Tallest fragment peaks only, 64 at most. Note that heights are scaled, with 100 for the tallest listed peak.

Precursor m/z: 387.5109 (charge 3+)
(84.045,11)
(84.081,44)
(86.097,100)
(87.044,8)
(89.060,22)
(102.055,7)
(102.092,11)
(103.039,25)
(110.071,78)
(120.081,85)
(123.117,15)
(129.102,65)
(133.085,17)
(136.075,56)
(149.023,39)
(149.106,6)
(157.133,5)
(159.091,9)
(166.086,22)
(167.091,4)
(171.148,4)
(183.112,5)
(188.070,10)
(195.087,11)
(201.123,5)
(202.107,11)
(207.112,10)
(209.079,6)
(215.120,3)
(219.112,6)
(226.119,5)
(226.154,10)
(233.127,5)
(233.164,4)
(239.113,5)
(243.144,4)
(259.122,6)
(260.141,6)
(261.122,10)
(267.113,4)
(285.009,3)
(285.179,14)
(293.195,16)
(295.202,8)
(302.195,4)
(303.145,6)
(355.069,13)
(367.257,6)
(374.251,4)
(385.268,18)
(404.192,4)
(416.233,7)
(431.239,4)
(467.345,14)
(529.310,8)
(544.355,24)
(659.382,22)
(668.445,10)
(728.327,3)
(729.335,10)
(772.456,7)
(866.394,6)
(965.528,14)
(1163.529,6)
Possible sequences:
* PYMHEVTHF, probable
Modifications: none
Molecular formula: C54H73N13O14S
Precursor mass error: -1.0 ppm
Backbone bonds with an ion: 4 of 8
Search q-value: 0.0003
Protein: Transcription initiation factor TFIID subunit 2 (TAF2, Q6P1X5)
Protein's organism: Homo sapiens
Precursor neutral mass: 1159.511 Da
Fragment matches: [(166.086, "y1 +F"), (303.145, "y2 +H"), (404.192, "y3 +T"), (261.122, "b2 +PY"), (233.127, "a2"), (84.045, "Imm-E-H2O"), (102.055, "Imm-E"), (110.071, "Imm-H"), (120.081, "Imm-F"), (136.075, "Imm-Y")]

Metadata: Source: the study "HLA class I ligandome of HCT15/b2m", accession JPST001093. The sample was sourced from Homo sapiens. Protease treatment was omitted before the peptides were measured. Acquisition was done on Q Exactive.